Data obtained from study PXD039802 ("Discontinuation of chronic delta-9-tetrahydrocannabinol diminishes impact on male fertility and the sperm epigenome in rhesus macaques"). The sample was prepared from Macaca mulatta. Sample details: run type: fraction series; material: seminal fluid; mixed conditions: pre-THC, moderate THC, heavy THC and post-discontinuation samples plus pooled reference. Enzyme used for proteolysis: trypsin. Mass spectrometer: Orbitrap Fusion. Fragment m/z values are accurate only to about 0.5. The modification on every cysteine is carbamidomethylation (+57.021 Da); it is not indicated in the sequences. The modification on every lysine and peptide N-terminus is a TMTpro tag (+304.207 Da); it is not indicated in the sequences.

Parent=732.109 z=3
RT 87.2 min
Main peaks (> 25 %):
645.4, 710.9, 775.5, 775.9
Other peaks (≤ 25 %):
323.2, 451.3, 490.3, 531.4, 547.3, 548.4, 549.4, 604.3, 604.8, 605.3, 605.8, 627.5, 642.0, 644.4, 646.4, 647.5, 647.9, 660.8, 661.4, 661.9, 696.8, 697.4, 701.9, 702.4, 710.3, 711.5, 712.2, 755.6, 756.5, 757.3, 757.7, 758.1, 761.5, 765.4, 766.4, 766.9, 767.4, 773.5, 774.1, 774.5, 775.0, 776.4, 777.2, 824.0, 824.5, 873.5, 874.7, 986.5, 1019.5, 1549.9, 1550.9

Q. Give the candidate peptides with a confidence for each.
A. LIPHTINDLVEPPK
Certainty: near certain

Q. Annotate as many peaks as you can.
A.
323.2 → y(3)^2
451.3 → y(1)
531.4 → b(2)
547.3 → b(7)^2
548.4 → y(2)
549.4 → y(2) M+1
604.8 → b(8)^2
645.4 → y(3)
646.4 → y(3) M+1
661.4 → b(9)^2
701.9 → b(10)-H2O^2
710.9 → b(10)^2
756.5 → y(4)-H2O
766.4 → b(11)-H2O^2
774.5 → y(4)
775.0 → y(11)-H2O^2
775.5 → b(11)^2
873.5 → y(5)
874.7 → y(5) M+1
986.5 → y(6)
1549.9 → b(11)
1550.9 → b(11) M+1

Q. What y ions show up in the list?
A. y1, y2, y3, y4, y5 and y6.

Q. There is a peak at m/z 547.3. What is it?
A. The signal at m/z 547.3 corresponds to b(7)^2, namely the first 7 residues (LIPHTIN), charge 2+.